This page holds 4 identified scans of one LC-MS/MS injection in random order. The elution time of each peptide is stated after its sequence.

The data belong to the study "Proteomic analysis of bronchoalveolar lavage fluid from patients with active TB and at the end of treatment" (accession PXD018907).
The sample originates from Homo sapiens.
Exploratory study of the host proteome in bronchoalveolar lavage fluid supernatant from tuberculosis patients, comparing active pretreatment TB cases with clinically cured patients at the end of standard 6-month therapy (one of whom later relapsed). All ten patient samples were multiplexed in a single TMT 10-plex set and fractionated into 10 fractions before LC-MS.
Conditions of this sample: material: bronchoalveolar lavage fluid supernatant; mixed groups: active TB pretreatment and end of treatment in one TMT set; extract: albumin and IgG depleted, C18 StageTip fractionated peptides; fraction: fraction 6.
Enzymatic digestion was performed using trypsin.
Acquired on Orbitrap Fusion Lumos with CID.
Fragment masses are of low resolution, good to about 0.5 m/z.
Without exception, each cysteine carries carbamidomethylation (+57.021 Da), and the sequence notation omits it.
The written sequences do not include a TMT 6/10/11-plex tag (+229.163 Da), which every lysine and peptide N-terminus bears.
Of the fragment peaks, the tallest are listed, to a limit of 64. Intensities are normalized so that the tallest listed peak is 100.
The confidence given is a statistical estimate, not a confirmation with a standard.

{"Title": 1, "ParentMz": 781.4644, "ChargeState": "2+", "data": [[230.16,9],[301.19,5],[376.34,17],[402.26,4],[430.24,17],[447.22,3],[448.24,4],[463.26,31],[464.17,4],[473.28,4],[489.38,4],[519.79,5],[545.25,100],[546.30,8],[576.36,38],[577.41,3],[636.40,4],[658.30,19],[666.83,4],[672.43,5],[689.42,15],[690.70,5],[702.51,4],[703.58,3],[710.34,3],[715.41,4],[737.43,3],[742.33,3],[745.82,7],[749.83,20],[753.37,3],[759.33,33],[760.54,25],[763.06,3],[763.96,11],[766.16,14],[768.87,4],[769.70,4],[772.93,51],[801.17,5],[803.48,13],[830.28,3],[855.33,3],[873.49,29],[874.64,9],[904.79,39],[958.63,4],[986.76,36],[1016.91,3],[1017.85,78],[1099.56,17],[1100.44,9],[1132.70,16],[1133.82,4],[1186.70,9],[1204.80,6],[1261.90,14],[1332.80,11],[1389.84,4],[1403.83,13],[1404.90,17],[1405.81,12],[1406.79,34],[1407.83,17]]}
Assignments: 376.34 y1, 463.26 y2, 576.36 y3, 689.42 y4, 803.48 y5, 904.79 y6, 1017.85 y7, 1132.70 y8, 1261.90 y9, 301.19 b1, 430.24 b2, 545.25 b3, 658.30 b4, 759.33 b5, 873.49 b6, 1099.56 b8, 1186.70 b9, 672.43 y4-NH3, 742.33 b5-NH3, 855.33 b6-H2O, 772.93 precursor-H2O++, 464.17 y2 M+1, 546.30 b3 M+1, 577.41 y3 M+1, 874.64 b6 M+1, 1100.44 b8 M+1, 1133.82 y8 M+1
Peptide: AEDITNILSK (confidence 99%)
Recorded at 81.8 min

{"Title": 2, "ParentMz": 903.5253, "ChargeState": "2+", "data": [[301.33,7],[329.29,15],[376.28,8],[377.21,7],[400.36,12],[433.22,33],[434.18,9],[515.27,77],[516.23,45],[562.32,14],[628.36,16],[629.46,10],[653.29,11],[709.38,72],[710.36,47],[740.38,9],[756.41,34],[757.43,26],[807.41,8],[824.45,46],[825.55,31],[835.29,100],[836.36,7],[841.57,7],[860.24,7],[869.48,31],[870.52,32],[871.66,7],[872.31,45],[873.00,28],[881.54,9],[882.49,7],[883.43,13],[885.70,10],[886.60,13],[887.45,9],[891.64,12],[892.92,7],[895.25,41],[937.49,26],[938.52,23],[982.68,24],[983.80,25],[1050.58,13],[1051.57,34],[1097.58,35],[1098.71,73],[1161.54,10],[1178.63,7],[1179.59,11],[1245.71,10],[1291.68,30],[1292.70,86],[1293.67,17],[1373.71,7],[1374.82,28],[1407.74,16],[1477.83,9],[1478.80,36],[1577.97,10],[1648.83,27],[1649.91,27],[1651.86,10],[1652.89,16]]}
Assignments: 376.28 y1, 433.22 y2, 562.32 y3, 709.38 y4, 824.45 y5, 937.49 y6, 1050.58 y7, 1178.63 y8, 1291.68 y9, 1477.83 y11, 329.29 b1, 400.36 b2, 515.27 b3, 628.36 b4, 756.41 b5, 869.48 b6, 982.68 b7, 1097.58 b8, 1373.71 b10, 807.41 y5-NH3, 1161.54 y8-NH3, 301.33 a1, 841.57 a6, 434.18 y2 M+1, 825.55 y5 M+1
Peptide: VADLQLIDFEGK (confidence 99%)
Recorded at 95.2 min

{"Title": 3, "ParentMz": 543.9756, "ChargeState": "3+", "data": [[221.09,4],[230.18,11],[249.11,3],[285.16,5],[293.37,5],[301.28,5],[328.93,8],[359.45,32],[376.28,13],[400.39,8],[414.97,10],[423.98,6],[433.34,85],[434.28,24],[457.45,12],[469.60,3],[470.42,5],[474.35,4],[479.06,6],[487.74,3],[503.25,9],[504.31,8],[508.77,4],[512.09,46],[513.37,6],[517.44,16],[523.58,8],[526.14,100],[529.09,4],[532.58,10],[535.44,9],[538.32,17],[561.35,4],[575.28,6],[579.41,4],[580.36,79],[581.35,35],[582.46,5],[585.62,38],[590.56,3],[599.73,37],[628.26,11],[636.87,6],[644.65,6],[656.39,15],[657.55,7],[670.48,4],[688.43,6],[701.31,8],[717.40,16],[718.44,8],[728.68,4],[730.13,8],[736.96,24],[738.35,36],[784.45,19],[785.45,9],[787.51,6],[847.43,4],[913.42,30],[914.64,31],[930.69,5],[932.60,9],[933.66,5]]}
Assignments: 376.28 y1, 433.34 y2, 580.36 y3, 717.40 y4, 359.45 y4++, 487.74 y6++, 523.58 y7++, 656.39 b4, 328.93 b4++, 784.45 b5, 913.42 b6, 457.45 b6++, 526.14 b7++, 599.73 b8++, 414.97 y5-H2O++, 538.32 precursor-H2O+++, 434.28 y2 M+1, 581.35 y3 M+1, 657.55 b4 M+1, 718.44 y4 M+1, 785.45 b5 M+1
Peptide: LNQAQEHFGK (confidence 99%)
Recorded at 48.2 min

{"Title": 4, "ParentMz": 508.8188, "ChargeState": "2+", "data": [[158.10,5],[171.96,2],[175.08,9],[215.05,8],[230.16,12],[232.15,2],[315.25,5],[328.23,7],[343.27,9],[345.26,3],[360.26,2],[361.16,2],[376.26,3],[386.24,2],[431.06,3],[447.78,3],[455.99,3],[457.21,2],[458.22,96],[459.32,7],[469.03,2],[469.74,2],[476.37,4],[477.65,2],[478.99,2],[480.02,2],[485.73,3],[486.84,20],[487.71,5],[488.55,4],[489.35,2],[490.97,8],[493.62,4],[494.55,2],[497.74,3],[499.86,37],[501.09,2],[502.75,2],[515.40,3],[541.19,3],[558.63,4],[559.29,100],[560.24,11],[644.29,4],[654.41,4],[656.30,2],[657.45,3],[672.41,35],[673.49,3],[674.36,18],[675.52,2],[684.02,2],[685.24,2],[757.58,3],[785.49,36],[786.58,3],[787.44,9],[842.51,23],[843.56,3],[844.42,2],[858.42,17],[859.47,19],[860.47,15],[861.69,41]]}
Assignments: 175.08 y1, 232.15 y2, 345.26 y3, 230.16 y4++, 674.36 y6, 343.27 b1, 672.41 b4, 785.49 b5, 842.51 b6, 158.10 y1-NH3, 215.05 y2-NH3, 328.23 y3-NH3, 656.30 y6-H2O, 654.41 b4-H2O, 315.25 a1, 458.22 b2 or y4, 559.29 y5 or b3, 499.86 precursor-H2O++, 673.49 b4 M+1, 675.52 y6 M+1, 786.58 b5 M+1, 843.56 b6 M+1
Peptide: LDTLLGR (confidence 99%)
Recorded at 77.1 min